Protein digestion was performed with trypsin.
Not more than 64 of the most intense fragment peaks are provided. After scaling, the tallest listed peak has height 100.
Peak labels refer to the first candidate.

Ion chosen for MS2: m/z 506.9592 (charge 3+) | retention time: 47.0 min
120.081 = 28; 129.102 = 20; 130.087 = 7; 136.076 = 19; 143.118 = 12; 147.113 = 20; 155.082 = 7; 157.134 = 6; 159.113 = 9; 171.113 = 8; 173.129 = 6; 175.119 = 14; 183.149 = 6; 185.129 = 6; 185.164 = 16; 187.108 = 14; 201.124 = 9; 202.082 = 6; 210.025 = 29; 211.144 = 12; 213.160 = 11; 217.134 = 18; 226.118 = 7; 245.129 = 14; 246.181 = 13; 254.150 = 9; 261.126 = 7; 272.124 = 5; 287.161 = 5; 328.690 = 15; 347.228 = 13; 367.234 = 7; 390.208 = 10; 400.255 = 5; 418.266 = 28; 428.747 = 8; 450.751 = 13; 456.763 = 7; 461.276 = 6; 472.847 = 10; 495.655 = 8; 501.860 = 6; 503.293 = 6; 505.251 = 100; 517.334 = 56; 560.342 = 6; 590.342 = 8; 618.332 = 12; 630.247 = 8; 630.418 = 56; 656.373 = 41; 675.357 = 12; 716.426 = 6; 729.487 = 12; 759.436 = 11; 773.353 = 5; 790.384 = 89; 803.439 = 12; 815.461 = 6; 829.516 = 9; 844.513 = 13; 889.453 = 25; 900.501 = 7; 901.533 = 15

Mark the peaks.
129.10 y1-H2O | 130.09 y1-NH3 | 136.08 imm Y | 143.12 int. IG-CO | 147.11 y1 | 171.11 int. IG | 185.16 int. VI-CO | 201.12 y4-NH3^2 | 213.16 int. VI | 246.18 y2 | 272.12 int. GDV | 347.23 y3 | 400.26 y4-H2O | 418.27 y4 | 505.25 b4 | 517.33 y5 | 590.34 a5 | 618.33 b5 | 630.42 y6 | 675.36 b6 | 729.49 y7 | 773.35 b7-NH3 | 790.38 b7 | 844.51 y8 | 889.45 b8 | 901.53 y9

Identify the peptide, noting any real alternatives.
1. RYANIGDVIVATVK 99%

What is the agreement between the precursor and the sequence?
The m/z should be 506.9595 in theory, so the error is -0.5 ppm.

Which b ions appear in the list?
b4, b5, b6, b7 and b8.

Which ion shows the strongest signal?
m/z 505.251: b4, the first 4 residues (RYAN), charge 1+.